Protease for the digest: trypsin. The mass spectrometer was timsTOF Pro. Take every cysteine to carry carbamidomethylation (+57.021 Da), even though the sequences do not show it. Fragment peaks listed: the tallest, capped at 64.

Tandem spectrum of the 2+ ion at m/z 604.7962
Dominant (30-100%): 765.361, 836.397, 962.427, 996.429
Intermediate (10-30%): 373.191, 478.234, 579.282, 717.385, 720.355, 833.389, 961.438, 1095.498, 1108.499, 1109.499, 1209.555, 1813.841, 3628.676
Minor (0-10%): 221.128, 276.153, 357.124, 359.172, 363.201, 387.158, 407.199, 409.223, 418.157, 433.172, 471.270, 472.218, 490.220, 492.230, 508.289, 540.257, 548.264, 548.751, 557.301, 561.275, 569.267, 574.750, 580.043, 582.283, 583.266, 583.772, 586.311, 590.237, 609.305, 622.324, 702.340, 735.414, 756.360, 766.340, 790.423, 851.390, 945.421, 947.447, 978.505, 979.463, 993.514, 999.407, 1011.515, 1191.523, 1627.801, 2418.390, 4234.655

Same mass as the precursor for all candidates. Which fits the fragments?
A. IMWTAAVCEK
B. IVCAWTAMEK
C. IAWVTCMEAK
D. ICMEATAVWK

Candidate B. b and y ion matches: 2 for A, 9 for B, 2 for C and 1 for D.

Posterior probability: 0.99
What each peak is:
276.153 → y2+
359.172 → int. AWT
373.191 → b3+
407.199 → y3+
418.157 → int. CAW
478.234 → y4+
561.275 → y5-H2O+
579.282 → y5+
765.361 → y6+
836.397 → y7+
996.429 → y8+
1095.498 → y9+